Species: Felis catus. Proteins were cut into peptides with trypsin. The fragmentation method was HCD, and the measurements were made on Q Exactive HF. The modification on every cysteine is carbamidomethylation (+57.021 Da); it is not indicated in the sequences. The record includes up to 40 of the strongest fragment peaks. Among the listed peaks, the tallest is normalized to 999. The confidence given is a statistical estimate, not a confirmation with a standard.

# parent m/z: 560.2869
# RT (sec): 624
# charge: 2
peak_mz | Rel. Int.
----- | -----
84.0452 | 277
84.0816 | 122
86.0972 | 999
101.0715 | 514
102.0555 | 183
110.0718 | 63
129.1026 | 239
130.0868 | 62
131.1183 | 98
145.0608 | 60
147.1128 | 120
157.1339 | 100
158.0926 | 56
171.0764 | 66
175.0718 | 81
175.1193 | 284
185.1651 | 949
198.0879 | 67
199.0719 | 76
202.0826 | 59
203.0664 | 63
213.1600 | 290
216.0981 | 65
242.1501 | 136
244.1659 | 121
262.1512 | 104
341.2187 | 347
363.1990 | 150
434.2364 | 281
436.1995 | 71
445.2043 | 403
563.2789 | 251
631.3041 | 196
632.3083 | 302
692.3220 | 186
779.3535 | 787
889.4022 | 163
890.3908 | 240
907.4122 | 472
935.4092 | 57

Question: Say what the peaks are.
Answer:
84.0452 Imm-E-H2O
86.0972 Imm-L/I
101.0715 Imm-Q
102.0555 Imm-E
158.0926 y1-NH3
175.1193 y1
185.1651 a2
198.0879 internal QS-H2O
213.1600 b2
216.0981 internal QS
242.1501 internal LQ
262.1512 y2
341.2187 b3
363.1990 y3
434.2364 y4
445.2043 y8-H2O 2+
563.2789 y5
692.3220 y6
779.3535 y7
889.4022 y8-H2O
890.3908 y8-NH3
907.4122 y8

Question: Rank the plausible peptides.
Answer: VLQSEEATSR [near certain]

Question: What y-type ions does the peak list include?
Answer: y1, y2, y3, y4, y5, y6, y7 and y8.